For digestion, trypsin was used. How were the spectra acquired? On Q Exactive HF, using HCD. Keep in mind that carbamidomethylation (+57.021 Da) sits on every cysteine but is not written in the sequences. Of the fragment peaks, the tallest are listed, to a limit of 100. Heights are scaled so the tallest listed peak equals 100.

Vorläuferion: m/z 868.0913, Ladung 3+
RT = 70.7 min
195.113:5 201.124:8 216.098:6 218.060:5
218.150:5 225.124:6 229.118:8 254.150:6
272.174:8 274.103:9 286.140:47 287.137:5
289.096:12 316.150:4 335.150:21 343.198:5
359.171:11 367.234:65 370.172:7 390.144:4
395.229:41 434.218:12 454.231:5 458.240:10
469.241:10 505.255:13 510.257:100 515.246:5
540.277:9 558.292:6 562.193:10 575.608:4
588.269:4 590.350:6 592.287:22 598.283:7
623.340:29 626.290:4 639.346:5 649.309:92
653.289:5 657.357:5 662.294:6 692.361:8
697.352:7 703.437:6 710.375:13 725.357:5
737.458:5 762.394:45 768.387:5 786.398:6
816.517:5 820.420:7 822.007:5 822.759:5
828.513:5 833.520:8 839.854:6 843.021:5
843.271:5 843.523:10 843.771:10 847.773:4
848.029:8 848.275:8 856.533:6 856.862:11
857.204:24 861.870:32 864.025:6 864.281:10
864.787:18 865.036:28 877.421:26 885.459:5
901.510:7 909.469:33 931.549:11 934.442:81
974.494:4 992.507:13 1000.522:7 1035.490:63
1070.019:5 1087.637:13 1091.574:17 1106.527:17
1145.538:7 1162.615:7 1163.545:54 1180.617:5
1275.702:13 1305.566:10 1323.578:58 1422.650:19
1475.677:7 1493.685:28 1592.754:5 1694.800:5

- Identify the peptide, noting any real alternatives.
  {"[Gln->pyro-Glu]-QLGIDLSQATVAVCGATGDIGSAVCR": 0.99}

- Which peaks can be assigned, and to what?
  510.257 → b5
649.309 → y6
934.442 → y9
367.234 → a4
1035.490 → y10
1323.578 → y13
1163.545 → y12
286.140 → int. GID
762.394 → y7
395.229 → b4
909.469 → b9
623.340 → b6
1493.685 → y15
877.421 → y8
592.287 → y5
335.150 → y2
1422.650 → y14
1091.574 → b11-H2O
1106.527 → y11
992.507 → b10-H2O
710.375 → b7
505.255 → y4
289.096 → int. CGA
434.218 → y3
1305.566 → y13-H2O
274.103 → int. TGD
229.118 → int. ID
201.124 → int. LS
692.361 → b7-H2O
1475.677 → y15-H2O
1145.538 → y12-H2O
1162.615 → b12-H2O
820.420 → b8-H2O
254.150 → a3
225.124 → b2
662.294 → y13++
216.098 → int. SQ
1180.617 → b12
287.137 → int. SQA
218.060 → int. CG
1592.754 → y16
653.289 → y13-H2O++
343.198 → int. ATVA
390.144 → int. CGAT
316.150 → y6-H2O++

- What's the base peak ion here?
  m/z 510.257 is identified as b5, representing the first 5 residues (QLGID), charge 1+.

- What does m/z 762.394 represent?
  m/z 762.394 corresponds to y7, i.e. the last 7 residues (IGSAVCR), charge 1+.

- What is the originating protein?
  Long-chain acyl-[acyl-carrier-protein] reductase (sll0209, Q55687), residues 148 to 173.

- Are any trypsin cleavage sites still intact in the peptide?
  Zero.